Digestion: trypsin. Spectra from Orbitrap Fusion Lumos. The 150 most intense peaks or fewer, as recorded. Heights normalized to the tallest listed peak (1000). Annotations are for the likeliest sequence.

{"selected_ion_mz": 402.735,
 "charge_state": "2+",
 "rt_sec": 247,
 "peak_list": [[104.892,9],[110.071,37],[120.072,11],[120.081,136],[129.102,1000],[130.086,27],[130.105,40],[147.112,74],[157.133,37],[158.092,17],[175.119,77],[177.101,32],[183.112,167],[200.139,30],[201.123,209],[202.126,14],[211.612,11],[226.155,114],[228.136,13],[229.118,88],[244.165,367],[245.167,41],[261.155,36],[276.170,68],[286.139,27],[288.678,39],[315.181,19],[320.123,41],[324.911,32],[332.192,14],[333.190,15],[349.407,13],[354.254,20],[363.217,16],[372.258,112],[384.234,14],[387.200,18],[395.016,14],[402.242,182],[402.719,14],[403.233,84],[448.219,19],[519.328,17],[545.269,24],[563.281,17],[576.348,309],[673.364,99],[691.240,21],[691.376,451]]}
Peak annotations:
147.112	y1
244.165	y2
372.258	y3
519.328	y4
576.348	y5
288.678	y5++
691.376	y6
229.118	b2
286.139	b3
129.102	y1-H2O
130.086	y1-NH3
226.155	y2-H2O
673.364	y6-H2O
201.123	a2
276.170	int(FK)
320.123	int(DGF)
333.190	int(GFK)
448.219	int(DGFK)
120.081	imm. F
130.105	y1-H2O isotope
202.126	a2 isotope
245.167	y2 isotope
Plausible peptides:
  LDGFKPK, 99%
Modified residues: none
Monoisotopic mass: 803.4541 Da
Share of listed intensity explained: 77%
Stretches of unproven order: none